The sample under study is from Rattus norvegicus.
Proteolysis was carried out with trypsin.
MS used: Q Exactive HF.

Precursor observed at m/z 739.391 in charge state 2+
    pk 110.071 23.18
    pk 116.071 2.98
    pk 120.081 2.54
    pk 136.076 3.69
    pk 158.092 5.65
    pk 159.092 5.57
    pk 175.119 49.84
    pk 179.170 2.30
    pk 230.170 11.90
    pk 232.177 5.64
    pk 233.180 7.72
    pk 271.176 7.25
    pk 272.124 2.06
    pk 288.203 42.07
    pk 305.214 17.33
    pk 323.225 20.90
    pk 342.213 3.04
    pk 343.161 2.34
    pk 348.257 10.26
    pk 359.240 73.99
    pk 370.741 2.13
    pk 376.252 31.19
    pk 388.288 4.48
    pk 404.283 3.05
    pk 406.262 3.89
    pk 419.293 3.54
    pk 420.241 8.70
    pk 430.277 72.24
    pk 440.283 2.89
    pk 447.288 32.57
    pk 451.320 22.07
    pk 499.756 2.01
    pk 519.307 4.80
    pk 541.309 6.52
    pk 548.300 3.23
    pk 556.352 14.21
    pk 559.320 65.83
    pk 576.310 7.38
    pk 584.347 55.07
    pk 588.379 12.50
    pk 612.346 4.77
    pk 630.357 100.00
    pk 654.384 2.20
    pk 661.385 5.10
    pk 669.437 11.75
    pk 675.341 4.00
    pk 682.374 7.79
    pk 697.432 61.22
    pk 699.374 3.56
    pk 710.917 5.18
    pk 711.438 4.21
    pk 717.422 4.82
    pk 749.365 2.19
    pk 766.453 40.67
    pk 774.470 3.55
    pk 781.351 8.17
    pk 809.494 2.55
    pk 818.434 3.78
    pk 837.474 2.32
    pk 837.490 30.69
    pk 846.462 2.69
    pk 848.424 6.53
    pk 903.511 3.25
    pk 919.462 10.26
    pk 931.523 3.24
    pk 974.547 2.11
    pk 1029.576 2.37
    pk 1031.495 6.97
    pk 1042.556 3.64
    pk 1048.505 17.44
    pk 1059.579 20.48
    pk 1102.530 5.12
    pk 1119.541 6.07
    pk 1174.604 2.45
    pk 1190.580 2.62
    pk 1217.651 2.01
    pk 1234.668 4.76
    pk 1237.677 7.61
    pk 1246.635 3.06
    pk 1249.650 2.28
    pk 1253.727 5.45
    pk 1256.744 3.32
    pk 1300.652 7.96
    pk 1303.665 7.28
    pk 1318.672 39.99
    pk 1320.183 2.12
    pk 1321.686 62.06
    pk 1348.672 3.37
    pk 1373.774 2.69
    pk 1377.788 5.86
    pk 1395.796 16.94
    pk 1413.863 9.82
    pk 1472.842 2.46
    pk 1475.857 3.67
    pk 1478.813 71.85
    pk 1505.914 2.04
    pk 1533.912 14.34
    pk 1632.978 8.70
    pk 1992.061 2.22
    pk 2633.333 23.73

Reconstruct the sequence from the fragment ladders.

The precursor has m/z 739.391 and charge 2+, which gives a neutral mass of 1476.767 Da.

The y ions, taken from the C-terminus, build up from water plus a proton (19.018):
y1 175.119: +156.101 = R
y2 288.203: +113.084 = L/I
y3 359.240: +71.037 = A
y4 430.277: +71.037 = A
y5 559.320: +129.043 = E
y6 630.357: +71.037 = A
y7 781.351: +150.994 = C(+47.98)
y9 1031.495: +250.144 = maybe H + L/I; order not shown
y10 1102.530: +71.035 = A
Subtract the last y ion from the whole peptide (MH+): 375.24 = A with the terminal +304.21

With a proton (1.007) as the starting point, the b ladder from the N-terminus reads:
b1 376.252: +375.245 = A with the terminal +304.21
b2 447.288: +71.036 = A
b3 584.347: +137.059 = H
b4 697.432: +113.085 = L/I
b5 848.424: +150.992 = C(+47.98)
b6 919.462: +71.038 = A
b7 1048.505: +129.043 = E
b8 1119.541: +71.036 = A
b9 1190.580: +71.039 = A
b10 1303.665: +113.085 = L/I
From the final b ion to the full peptide (MH+, water subtracted): 156.10 = R

So the match is (+304.21)-AAHLC(+47.98)AEAALR, and its mass works out to 1476.768 Da. Note that the steps do not separate L from I.

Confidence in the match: 0.90
Annotated peaks:
  630.357 y6+
  359.240 y3+
  430.277 y4+
  559.320 y5+
  697.432 b4+
  584.347 b3+
  175.119 y1+
  288.203 y2+
  447.288 b2+
  376.252 b1+
  110.071 H immonium
  1048.505 b7+
  305.214 intact tag
  556.352 a3+
  669.437 a4+
  348.257 a1+
  919.462 b6+
  781.351 y7+
  1303.665 b10+
  271.176 y2-NH3+
  1031.495 y9+
  848.424 b5+
  541.309 y5-H2O+
  1119.541 b8+
  158.092 y1-NH3+
  1102.530 y10+
  612.346 y6-H2O+
  419.293 a2+
  342.213 y3-NH3+
  1190.580 b9+
  343.161 AEAA internal
  272.124 AEA internal